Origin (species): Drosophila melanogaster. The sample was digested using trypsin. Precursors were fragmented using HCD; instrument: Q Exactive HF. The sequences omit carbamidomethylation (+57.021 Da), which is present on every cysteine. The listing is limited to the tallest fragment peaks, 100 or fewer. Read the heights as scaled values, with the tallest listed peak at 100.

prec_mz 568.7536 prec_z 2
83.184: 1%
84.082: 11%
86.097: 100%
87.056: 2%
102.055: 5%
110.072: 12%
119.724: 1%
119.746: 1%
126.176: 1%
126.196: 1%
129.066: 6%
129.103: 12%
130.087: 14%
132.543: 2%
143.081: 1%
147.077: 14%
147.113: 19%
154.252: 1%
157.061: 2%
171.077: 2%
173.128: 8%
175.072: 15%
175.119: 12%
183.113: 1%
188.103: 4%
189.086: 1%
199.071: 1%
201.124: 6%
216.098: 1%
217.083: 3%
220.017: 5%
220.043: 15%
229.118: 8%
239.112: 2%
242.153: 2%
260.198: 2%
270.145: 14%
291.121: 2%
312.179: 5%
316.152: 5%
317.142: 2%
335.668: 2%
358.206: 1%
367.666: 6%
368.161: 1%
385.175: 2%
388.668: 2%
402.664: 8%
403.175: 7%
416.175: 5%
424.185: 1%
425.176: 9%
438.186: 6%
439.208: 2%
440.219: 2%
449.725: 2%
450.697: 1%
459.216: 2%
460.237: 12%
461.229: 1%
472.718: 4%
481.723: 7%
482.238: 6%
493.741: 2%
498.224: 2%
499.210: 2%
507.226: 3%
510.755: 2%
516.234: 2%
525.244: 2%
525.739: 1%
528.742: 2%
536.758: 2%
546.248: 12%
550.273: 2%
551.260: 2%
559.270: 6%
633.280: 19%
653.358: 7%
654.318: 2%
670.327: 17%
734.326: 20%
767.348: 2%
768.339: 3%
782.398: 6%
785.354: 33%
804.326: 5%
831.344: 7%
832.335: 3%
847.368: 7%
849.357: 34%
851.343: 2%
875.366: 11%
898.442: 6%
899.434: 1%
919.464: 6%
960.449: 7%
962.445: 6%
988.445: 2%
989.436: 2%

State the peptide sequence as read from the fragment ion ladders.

Precursor neutral mass is 1135.493 Da (m/z 568.7536, charge state 2+).

y ladder, starting at 19.018 for water plus a proton, read from the C-terminus:
y1 175.119: +156.101 = R
y2 312.179: +137.060 = H
y3 459.216: +147.037 = M(+15.99)
y4 546.248: +87.032 = S
y5 633.280: +87.032 = S
y6 734.326: +101.046 = T
y7 849.357: +115.031 = D
y8 962.445: +113.088 = L/I
From the final y ion to the full peptide (MH+): 174.05 = possibly S + S

From these steps alone: [174.05 Da]LDTSSM(ox)HR. Leu and Ile weigh the same, so both are written L.

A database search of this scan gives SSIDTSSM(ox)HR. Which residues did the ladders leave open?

174.05 Da is SS, whose residues add up to 174.064.
Total: 1135.493 Da calculated, 1135.493 Da from the precursor.

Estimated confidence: 0.99
Fragment matches:
  86.097 Imm-L/I
  849.357 y7
  785.354 y7-CH4SO
  734.326 y6
  633.280 y5
  670.327 y6-CH4SO
  175.072 b2
  270.145 b3-H2O
  147.077 a2
  546.248 y4
  175.119 y1
  110.072 Imm-H
  425.176 y7++
  173.128 internal-SI-CO
  229.118 internal-ID
  831.344 y7-H2O
  481.723 y8++
  201.124 internal-SI
  962.445 y8
  367.666 y6++
  898.442 y8-CH4SO
  312.179 y2
  416.175 y7-H2O++
  316.152 internal-SID
  472.718 y8-H2O++
  832.335 y7-NH3
  217.083 internal-DT
  171.077 internal-TS-H2O
  516.234 y9-H2O++
  536.758 p-CH4SO++
  525.244 y9++
  335.668 y6-CH4SO++
  459.216 y3
  317.142 y5++
  157.061 b2-H2O
  449.725 y8-CH4SO++
  385.175 b4-H2O
  199.071 internal-DT-H2O
  183.113 internal-SI-H2O
  189.086 internal-TS